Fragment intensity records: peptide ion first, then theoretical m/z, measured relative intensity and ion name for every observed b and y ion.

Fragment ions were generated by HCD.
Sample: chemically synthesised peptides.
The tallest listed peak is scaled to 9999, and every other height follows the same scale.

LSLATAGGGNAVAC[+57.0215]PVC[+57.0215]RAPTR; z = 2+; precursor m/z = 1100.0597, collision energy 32
```
175.12|6640 = y1+
201.12|5034 = b2+
373.22|9999 = y3+
444.26|8827 = y4+
679.35|3999 = y12++
821.90|4306 = y16++
857.42|8774 = y17++
907.94|5327 = y18++
943.46|9359 = y19++
1000.00|5039 = y20++
1043.52|4668 = y21++
1340.66|3657 = b15+
1755.86|4438 = b18+
```

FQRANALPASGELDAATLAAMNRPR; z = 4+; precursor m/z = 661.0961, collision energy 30
```
175.12|299 = y1+
272.17|198 = y2+
276.13|121 = b2+
309.16|200 = b5++
344.68|925 = b6++
401.22|395 = b7++
428.27|106 = y3+
449.75|375 = b8++
485.27|164 = b9++
515.28|111 = y9++
550.80|259 = y10++
586.32|1478 = y11++
614.32|3918 = y18+++
617.32|636 = b5+
643.84|1387 = y12++
678.36|138 = b13++
688.35|4694 = b6+
700.38|1389 = y13++
764.90|679 = y14++
789.42|157 = y23+++
793.41|2324 = y15++
801.44|5034 = b7+
815.43|167 = y7+
836.93|4970 = y16++
872.44|2578 = y17++
920.97|9999 = y18++
969.53|242 = b9+
1171.64|185 = y11+
```

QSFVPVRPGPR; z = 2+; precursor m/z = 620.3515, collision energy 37
```
175.12|9032 = y1+
216.10|7773 = b2+
272.17|3152 = y2+
329.19|848 = y3+
363.17|9999 = b3+
389.74|6264 = y7++
426.25|8749 = y4+
439.27|1754 = y8++
512.81|1649 = y9++
556.32|2062 = y10++
778.47|9945 = y7+
814.46|998 = b7+
877.54|1277 = y8+
968.53|1153 = b9+
1024.61|1149 = y9+
1065.58|1216 = b10+
```

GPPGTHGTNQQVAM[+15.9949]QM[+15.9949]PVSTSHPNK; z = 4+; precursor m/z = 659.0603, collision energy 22
```
155.08|3371 = b2+
252.13|225 = b3+
309.16|73 = b4+
358.21|539 = y3+
385.69|166 = y7++
410.19|285 = b9++
463.55|97 = y12+++
474.22|1416 = b10++
483.75|1106 = y9++
487.23|531 = y13+++
495.27|96 = y4+
520.25|518 = y14+++
538.25|3200 = b11++
547.26|157 = b6+
562.94|339 = y15+++
582.30|80 = y5+
587.78|2961 = b12++
605.62|235 = y16+++
621.30|735 = y11++
623.30|723 = b13++
677.32|72 = y18+++
683.35|277 = y6+
694.82|1302 = y12++
696.33|185 = y19+++
696.82|346 = b14++
705.33|178 = b8+
730.34|5727 = y13++
742.01|141 = y20+++
759.34|215 = b22+++
760.85|840 = b15++
770.38|1494 = y7+
779.87|3259 = y14++
794.70|764 = y22+++
819.37|353 = b9+
827.05|9999 = y23+++
834.37|813 = b16++
843.90|1070 = y15++
869.45|77 = y8+
907.93|103 = y16++
932.43|168 = b18++
947.43|252 = b10+
966.50|1420 = y9+
1075.49|229 = b11+
1174.56|153 = b12+
```

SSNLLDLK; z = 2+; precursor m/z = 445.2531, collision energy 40
```
147.11|7524 = y1+
175.07|2407 = b2+
260.20|9999 = y2+
289.11|843 = b3+
375.22|3952 = y3+
402.20|121 = b4+
488.31|2510 = y4+
601.39|1146 = y5+
715.43|638 = y6+
802.47|157 = y7+
```

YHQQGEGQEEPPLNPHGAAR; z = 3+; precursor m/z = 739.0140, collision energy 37
```
175.12|3217 = y1+
256.14|1819 = y5++
301.13|6630 = b2+
374.21|2951 = y4+
429.19|3315 = b3+
466.76|1422 = y9++
515.28|9091 = y10++
557.25|1324 = b4+
608.33|9999 = y6+
722.37|2658 = y7+
743.31|1420 = b6+
835.45|2401 = y8+
928.39|1867 = b8+
932.51|6742 = y9+
1029.56|8647 = y10+
1186.48|2064 = b10+
```

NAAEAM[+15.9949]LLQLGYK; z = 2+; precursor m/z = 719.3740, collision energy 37
```
147.11|2451 = y1+
186.09|9999 = b2+
257.12|5082 = b3+
310.18|1410 = y2+
367.20|4423 = y3+
386.17|1150 = b4+
457.20|466 = b5+
480.28|5273 = y4+
591.32|2729 = y10++
604.24|252 = b6+
608.34|3305 = y5+
662.35|136 = y12++
717.32|159 = b7+
721.42|3977 = y6+
834.51|3191 = y7+
981.54|1015 = y8+
1052.58|1372 = y9+
1181.62|472 = y10+
1252.66|362 = y11+
```